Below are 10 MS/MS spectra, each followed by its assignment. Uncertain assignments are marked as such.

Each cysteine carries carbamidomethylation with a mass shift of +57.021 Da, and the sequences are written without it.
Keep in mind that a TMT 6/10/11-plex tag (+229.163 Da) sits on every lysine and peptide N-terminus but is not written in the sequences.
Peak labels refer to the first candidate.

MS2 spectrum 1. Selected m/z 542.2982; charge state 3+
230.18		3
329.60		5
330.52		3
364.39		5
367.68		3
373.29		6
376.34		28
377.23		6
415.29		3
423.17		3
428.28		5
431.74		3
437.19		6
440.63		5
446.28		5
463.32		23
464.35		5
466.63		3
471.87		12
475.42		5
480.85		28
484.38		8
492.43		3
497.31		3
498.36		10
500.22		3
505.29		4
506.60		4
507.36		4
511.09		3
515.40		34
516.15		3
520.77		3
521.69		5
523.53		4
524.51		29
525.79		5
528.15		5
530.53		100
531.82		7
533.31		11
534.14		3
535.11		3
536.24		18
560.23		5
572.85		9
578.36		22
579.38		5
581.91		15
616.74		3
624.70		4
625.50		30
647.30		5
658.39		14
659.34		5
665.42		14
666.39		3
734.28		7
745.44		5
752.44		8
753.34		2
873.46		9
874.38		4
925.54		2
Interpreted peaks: y1 at 376.34, y2 at 463.32, y3 at 578.36, y4 at 665.42, y5 at 752.44, y7^2 at 484.38, b4 at 658.39, b5 at 745.44, b6 at 873.46, b7^2 at 480.85, b8^2 at 524.51, b9^2 at 581.91, b10^2 at 625.50, b7-H2O^2 at 471.87, b8-H2O^2 at 515.40, b9-H2O^2 at 572.85, precursor-H2O^3 at 536.24, y1+i at 377.23, y2+i at 464.35, y3+i at 579.38, b4+i at 659.34, y4+i at 666.39, y5+i at 753.34, b6+i at 874.38
Top hit: SEVLSQSSDSK, 0.99

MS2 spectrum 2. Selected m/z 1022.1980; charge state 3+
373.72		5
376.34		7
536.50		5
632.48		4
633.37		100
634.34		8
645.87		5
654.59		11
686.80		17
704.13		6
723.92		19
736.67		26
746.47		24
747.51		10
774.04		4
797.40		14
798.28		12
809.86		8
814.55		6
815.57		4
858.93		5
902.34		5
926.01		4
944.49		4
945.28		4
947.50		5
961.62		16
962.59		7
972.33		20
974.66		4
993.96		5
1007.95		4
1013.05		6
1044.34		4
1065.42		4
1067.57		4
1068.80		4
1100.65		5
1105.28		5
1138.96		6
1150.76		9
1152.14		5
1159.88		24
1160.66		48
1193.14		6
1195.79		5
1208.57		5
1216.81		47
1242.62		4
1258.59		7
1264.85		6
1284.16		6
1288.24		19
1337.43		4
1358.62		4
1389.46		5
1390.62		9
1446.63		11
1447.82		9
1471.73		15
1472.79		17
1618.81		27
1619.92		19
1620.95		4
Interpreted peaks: y1 at 376.34, y3 at 633.37, y4 at 746.47, y4^2 at 373.72, y10 at 1446.63, y10^2 at 723.92, y11^2 at 797.40, b11^2 at 686.80, b12 at 1471.73, b12^2 at 736.67, b13 at 1618.81, b13^2 at 809.86, b16^2 at 972.33, b19^2 at 1159.88, b20^2 at 1216.81, y3+i at 634.34, y4+i at 747.51, y10+i at 1447.82, b12+i at 1472.79, b13+i at 1619.92
Top hit: AGTAGWNEPQMVFPNIVNYLPCK, 0.90

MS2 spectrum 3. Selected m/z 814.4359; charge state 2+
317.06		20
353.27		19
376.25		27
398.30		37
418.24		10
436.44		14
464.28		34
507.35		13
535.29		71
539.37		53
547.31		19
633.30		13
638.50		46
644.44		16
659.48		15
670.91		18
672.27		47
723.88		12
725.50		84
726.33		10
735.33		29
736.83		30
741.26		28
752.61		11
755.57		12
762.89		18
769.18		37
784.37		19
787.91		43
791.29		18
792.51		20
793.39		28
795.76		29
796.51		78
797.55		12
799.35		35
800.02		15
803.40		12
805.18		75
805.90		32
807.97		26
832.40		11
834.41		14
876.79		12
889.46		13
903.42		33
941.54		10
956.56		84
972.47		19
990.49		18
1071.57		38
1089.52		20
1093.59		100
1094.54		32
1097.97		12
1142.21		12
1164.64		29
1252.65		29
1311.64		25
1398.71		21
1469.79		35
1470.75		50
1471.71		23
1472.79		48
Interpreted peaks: y1 at 376.25, y2 at 539.37, y3 at 638.50, y4 at 725.50, y5 at 796.51, y6 at 956.56, y7 at 1093.59, y7^2 at 547.31, y8 at 1164.64, y9 at 1311.64, b2 at 464.28, b3 at 535.29, b4 at 672.27, b5 at 832.40, b6 at 903.42, b7 at 990.49, b8 at 1089.52, b9 at 1252.65, b7-H2O at 972.47, b8-H2O at 1071.57, a2 at 436.44, a3 at 507.35, a4 at 644.44, precursor-H2O^2 at 805.18, y4+i at 726.33, y5+i at 797.55, y7+i at 1094.54
Top hit: SFAHCASVYK, 0.99

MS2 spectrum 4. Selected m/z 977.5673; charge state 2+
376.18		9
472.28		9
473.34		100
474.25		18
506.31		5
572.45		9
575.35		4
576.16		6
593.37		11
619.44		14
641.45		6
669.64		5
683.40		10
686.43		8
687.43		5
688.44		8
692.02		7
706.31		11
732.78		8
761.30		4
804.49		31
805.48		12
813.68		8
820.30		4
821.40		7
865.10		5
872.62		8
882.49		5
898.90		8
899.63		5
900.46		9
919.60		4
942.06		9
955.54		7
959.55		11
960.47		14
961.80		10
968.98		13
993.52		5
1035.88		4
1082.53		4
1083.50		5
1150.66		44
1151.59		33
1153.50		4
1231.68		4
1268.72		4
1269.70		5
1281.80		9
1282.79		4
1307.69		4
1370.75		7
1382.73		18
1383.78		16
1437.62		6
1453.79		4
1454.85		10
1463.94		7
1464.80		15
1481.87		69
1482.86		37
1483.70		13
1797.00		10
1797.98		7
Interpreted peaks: y1 at 376.18, y2 at 473.34, y3 at 572.45, y5 at 804.49, y6 at 919.60, y7 at 1082.53, y9 at 1268.72, y10^2 at 813.68, b2 at 686.43, b4 at 872.62, b6 at 1150.66, b7 at 1281.80, b7^2 at 641.45, b8 at 1382.73, b8^2 at 692.02, b9 at 1481.87, b9-H2O at 1463.94, b9-NH3 at 1464.80, a9 at 1453.79, y2+i at 474.25, y5+i at 805.48, b6+i at 1151.59, b7+i at 1282.79, b8+i at 1383.78, b9+i at 1482.86
Top hit: VKGEYDMTVPK, 0.99

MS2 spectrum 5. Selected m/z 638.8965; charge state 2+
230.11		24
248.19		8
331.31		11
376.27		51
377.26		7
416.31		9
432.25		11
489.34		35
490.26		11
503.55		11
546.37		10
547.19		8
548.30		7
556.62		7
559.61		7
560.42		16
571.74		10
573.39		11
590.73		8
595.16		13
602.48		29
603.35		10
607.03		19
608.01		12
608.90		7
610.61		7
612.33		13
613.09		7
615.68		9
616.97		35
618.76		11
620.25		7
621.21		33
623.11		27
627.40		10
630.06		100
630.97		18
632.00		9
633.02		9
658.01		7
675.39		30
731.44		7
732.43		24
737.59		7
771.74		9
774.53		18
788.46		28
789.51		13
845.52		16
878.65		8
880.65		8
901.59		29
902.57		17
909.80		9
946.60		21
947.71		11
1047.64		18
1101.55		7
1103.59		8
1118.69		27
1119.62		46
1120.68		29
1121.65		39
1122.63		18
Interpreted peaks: y1 at 376.27, y2 at 489.34, y3 at 602.48, y4 at 731.44, y5 at 845.52, y6 at 946.60, b1 at 331.31, b2 at 432.25, b3 at 546.37, b4 at 675.39, b5 at 788.46, b6 at 901.59, precursor-H2O^2 at 630.06, y1+i at 377.26, y2+i at 490.26, y3+i at 603.35, b5+i at 789.51, b6+i at 902.57, y6+i at 947.71
Top hit: TTNEIIK, 0.99

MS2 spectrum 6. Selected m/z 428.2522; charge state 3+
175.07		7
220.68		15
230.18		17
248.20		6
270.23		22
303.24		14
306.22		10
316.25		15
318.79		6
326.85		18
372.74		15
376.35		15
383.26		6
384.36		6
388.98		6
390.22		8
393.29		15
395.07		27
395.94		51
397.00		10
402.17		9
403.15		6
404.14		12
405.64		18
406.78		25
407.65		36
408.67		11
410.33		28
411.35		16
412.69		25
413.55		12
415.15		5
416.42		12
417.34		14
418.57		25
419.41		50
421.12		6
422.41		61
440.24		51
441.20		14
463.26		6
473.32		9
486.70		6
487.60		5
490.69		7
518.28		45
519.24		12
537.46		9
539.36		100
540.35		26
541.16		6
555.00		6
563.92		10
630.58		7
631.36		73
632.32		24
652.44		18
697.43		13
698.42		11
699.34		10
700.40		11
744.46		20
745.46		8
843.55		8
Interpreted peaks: y1 at 175.07, y2 at 303.24, y3 at 440.24, y3^2 at 220.68, y4 at 539.36, y4^2 at 270.23, y5 at 652.44, y5^2 at 326.85, y6^2 at 383.26, b2 at 404.14, b3 at 518.28, b4 at 631.36, b4^2 at 316.25, b5 at 744.46, b5^2 at 372.74, b6 at 843.55, b8^2 at 555.00, y3+i at 441.20, b3+i at 519.24, y4+i at 540.35, b4+i at 632.32, b5+i at 745.46
Top hit: SSNLIVHQR, 0.50 / SSNLLVHQR, 0.50

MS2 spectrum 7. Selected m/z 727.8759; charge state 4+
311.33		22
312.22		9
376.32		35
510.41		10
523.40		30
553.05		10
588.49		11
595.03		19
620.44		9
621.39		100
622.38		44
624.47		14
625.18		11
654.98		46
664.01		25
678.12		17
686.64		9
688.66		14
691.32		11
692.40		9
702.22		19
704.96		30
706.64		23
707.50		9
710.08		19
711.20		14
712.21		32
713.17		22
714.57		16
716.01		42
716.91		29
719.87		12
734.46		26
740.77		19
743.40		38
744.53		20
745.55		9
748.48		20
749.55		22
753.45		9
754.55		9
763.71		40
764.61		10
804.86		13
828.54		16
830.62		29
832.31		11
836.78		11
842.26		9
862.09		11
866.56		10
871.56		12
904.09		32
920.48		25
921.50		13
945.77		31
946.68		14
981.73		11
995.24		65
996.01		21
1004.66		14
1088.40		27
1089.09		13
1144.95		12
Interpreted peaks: y2 at 312.22, y5 at 621.39, y5^2 at 311.33, y6 at 734.46, y8^2 at 510.41, y11^2 at 691.32, b7^2 at 595.03, b9^2 at 716.01, b11^2 at 828.54, b13^2 at 945.77, b5 or y7 at 920.48, y16^2 or b14^2 at 995.24, y17^2 or b15^2 at 1088.40, y5+i at 622.38
Top hit: EFIDWMHLEPQSM[Oxidation]VWLPVLHR, 0.99

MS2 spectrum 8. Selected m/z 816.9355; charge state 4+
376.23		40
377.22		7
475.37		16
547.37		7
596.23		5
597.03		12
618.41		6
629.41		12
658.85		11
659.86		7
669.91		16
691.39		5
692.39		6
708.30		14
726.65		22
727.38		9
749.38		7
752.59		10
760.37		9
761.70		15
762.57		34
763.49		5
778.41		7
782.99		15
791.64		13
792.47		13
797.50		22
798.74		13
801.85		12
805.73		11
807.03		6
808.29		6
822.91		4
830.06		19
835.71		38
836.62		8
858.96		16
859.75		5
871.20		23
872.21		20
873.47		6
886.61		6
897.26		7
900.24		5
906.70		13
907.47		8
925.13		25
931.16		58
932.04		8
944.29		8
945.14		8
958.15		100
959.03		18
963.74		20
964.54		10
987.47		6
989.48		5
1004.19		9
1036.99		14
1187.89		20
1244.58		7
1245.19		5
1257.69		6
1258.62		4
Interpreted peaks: y1 at 376.23, y2 at 475.37, y4 at 691.39, y5 at 778.41, b4 at 708.30, b12^2 at 801.85, b18^2 at 1187.89, y5-H2O at 760.37, y6-H2O at 873.47, y12-H2O^2 at 822.91, b9-H2O at 1257.69, y1+i at 377.22
Top hit: ETTFPDQVQDLVFNLHM[Oxidation]ILSDTVK, 0.90

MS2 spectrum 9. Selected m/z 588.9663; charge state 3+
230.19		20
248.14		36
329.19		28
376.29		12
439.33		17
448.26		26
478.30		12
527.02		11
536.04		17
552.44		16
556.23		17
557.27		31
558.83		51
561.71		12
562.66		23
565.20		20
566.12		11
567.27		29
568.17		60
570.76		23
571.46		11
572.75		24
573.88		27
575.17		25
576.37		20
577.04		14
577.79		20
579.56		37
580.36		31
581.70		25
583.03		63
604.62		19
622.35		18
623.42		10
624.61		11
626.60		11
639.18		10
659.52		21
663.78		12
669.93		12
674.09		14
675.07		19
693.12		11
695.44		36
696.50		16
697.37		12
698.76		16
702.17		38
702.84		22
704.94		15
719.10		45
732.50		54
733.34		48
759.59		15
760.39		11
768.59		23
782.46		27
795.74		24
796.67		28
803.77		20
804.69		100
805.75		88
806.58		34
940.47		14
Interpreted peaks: y3 at 329.19, y6 at 639.18, y10^2 at 536.04, y12^2 at 659.52, b2 at 448.26, b4 at 695.44, b11^2 at 719.10, y6-NH3 at 622.35, precursor-H2O^3 at 583.03, b4+i at 696.50
Top hit: AFSCISACGPRPGR, 0.90

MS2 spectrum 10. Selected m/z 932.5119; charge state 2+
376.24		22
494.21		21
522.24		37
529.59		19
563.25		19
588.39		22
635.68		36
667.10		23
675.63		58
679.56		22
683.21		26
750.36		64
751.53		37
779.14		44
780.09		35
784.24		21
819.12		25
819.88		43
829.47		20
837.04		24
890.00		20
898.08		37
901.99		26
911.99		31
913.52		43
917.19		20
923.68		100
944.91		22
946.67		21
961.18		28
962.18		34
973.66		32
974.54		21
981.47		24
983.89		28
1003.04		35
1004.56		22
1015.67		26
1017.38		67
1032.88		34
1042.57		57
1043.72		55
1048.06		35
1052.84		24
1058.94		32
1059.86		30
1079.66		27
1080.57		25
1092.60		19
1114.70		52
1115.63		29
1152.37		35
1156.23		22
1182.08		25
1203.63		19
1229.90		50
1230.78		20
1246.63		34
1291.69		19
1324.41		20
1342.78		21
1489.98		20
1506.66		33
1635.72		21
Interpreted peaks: y1 at 376.24, y3 at 588.39, y4 at 675.63, y7 at 1114.70, y8 at 1229.90, y9 at 1342.78, b2 at 522.24, b3 at 635.68, b4 at 750.36, b5 at 913.52, b6 at 1042.57, a2 at 494.21, precursor-H2O^2 at 923.68, b4+i at 751.53, y7+i at 1115.63, y8+i at 1230.78
Top hit: EYIDYEFSVLK, 0.99

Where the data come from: organism=Homo sapiens. The protease used was trypsin. MS instrument: Orbitrap Fusion | fragmentation: CID. Fragment tolerance: 0.5 m/z.